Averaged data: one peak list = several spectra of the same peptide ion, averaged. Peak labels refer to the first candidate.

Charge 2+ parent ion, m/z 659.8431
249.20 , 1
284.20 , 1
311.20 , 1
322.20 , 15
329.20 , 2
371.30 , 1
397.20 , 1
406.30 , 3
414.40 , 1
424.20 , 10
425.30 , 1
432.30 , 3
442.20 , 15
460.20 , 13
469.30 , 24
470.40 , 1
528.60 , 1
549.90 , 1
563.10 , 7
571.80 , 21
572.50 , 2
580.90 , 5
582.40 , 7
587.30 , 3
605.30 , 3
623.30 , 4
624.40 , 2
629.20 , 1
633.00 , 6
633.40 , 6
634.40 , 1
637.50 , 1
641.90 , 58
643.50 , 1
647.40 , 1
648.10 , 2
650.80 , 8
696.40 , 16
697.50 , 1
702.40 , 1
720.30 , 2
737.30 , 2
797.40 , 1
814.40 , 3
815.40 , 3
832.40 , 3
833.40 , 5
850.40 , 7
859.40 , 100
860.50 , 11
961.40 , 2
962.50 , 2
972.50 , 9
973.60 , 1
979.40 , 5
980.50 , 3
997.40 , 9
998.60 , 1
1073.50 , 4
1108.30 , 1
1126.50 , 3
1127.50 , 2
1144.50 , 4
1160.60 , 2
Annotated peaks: 322.20 [y2] | 329.20 [b4-H2O] | 432.30 [a5] | 442.20 [b5-H2O] | 460.20 [b5] | 469.30 [y3] | 470.40 [y3 M+1] | 571.80 [y9-H2O++] | 580.90 [y9++] | 582.40 [y4] | 605.30 [b6-H2O] | 623.30 [b6] | 650.80 [parent-H2O++] | 696.40 [y5] | 697.50 [y5 M+1] | 737.30 [b7] | 832.40 [b8-H2O] | 833.40 [b8-NH3] | 850.40 [b8] | 859.40 [y6] | 860.50 [y6 M+1] | 972.50 [y7] | 973.60 [y7 M+1] | 979.40 [b9-H2O] | 997.40 [b9] | 998.60 [b9 M+1] | 1073.50 [y8] | 1126.50 [b10-H2O] | 1144.50 [b10] | 1160.60 [y9]
Putative IDs:
1. ASSTIYNIFFR (almost certain, 99%)
Theoretical neutral mass: 1317.6717 Da
Share of listed intensity explained: 69%
Backbone bonds with an ion: 9 of 10
Source protein: Cytochrome b-c1 complex subunit 9 (qcr9, O74433)
Protein's organism: Schizosaccharomyces pombe
Order not shown by the fragments: A1-S2

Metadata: Sample from Schizosaccharomyces pombe. The data were collected using CID fragmentation. The fragment scans are low resolution (about ±0.5 m/z).